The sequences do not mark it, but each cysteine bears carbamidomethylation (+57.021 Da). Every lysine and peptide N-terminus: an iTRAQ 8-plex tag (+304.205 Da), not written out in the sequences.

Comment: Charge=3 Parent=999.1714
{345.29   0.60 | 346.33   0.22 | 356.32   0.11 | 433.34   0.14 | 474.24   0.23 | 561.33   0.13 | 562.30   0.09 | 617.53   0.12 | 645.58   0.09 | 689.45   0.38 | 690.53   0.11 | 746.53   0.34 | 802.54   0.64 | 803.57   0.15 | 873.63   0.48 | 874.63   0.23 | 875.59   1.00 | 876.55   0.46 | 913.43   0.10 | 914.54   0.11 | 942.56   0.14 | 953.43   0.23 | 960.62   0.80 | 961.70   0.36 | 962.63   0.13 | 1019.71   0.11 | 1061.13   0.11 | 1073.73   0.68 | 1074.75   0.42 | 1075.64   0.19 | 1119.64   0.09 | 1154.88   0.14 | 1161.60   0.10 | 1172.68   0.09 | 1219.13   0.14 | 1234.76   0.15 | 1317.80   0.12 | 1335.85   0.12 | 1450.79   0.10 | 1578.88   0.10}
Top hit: QLAEEPM[Oxidation]DTDQGSTVLSAIQSEVAR
Reliability: 90%
PTMs: oxidation on M7
Elemental formula: C117[13C]7H207N34[15N]O48S
Precursor error: +5.5 ppm
Matched intensity: 81%
Bonds covered: 18 of 24
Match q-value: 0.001
Protein match: Ubiquitin carboxyl-terminal hydrolase (Uchl5, A0ABK0LGX9)
Order not fixed by the main ion series: L2-A3, P6-M7, G12-T14, V23-R25
Fragment assignments:
mz,ion
345.29,y_3+
433.34,b_1+
474.24,y_4+
561.33,y_5+
617.53,b_3+
689.45,y_6+
690.53,y_6+ 13C
746.53,b_4+
802.54,y_7+
803.57,y_7+ 13C
873.63,y_8+
874.63,y_8+ 13C
875.59,b_5+
876.55,b_5+ 13C
942.56,y_9-H2O+
960.62,y_9+
961.70,y_9+ 13C
1061.13,y_20++
1073.73,y_10+
1074.75,y_10+ 13C
1119.64,b_7+
1172.68,y_11+
1234.76,b_8+
1335.85,b_9+
1450.79,b_10+
1578.88,b_11+

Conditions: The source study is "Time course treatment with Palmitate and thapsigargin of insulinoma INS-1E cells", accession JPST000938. Organism of origin: Rattus rattus. Experimental condition: material: INS-1E insulinoma cells; strain: INS-1E. Proteins were digested with trypsin. Which instrument and fragmentation? LTQ Orbitrap Velos and CID. Fragment masses are of low resolution, good to about 0.5 m/z.